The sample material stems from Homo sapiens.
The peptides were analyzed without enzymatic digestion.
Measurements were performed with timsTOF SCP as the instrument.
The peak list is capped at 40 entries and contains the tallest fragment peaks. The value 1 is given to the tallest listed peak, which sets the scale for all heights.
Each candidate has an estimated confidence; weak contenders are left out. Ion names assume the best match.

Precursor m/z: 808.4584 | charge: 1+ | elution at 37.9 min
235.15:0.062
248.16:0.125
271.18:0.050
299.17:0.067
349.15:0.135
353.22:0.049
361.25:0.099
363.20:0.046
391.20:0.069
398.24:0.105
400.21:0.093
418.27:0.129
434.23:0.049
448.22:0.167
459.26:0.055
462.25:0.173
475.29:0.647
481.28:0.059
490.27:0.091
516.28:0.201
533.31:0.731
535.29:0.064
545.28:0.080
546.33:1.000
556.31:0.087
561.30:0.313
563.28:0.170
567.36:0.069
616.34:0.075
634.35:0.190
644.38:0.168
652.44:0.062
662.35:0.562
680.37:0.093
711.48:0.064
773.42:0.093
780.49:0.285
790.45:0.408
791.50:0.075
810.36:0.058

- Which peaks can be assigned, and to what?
  * 248.16 = y2 +TK
* 361.25 = y3 +L
* 418.27 = y4 +G
* 475.29 = y5 +G
* 546.33 = y6 +A
* 391.20 = b4
* 448.22 = b5 +G
* 561.30 = b6 +L
* 662.35 = b7 +T
* 235.15 = a2
* 363.20 = a4
* 533.31 = a6
* 634.35 = a7
* 790.45 = precursor-H2O
* 299.17 = internal AGGL

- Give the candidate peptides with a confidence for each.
  YVAGGLTK (confidence 99%)

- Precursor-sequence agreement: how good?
  Computed m/z 808.4563, giving +2.6 ppm error.

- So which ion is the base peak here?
  That peak, m/z 546.33, is y6: the last 6 residues (AGGLTK), charge 1+.

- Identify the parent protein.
  Kelch-like protein 24 (KLHL24, Q6TFL4), residues 505 to 512.